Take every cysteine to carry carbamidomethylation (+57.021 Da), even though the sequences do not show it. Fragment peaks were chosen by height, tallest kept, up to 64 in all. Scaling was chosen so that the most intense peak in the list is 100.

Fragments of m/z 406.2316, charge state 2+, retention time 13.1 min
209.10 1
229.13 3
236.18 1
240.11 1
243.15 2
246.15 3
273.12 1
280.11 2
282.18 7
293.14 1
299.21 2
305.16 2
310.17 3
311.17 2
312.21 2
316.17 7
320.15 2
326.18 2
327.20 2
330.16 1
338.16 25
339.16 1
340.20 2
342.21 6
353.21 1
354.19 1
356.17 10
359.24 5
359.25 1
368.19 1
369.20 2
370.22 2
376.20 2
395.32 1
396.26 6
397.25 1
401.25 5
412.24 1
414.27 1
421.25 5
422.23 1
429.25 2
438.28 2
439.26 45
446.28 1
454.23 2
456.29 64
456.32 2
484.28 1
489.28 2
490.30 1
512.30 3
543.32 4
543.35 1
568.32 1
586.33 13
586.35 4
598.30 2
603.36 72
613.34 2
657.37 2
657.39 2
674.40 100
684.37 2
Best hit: HAFPIAR
ID confidence: 99%
Not ruled out: none
Modifications: none; Theoretical neutral mass: 810.4501 Da; Error: -1.7 ppm; Share of listed intensity explained: 81%; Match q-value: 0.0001
Identified fragments: 674.40 y6, 603.36 y5, 456.29 y4, 439.26 y4-NH3, 338.16 b3-H2O, 586.33 y5-NH3, 356.17 b3, 316.17 internal-AFP, 282.18 internal-PIA, 342.21 y3-NH3, 359.24 y3, 229.13 y2-NH3, 310.17 b6-H2O 2+, 246.15 y2, 438.28 y4-H2O, 429.25 internal-AFPI, 657.37 y6-NH3, 209.10 b2

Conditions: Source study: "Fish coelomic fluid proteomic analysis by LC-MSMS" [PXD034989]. Protease: trypsin. Spectra were acquired on timsTOF Pro.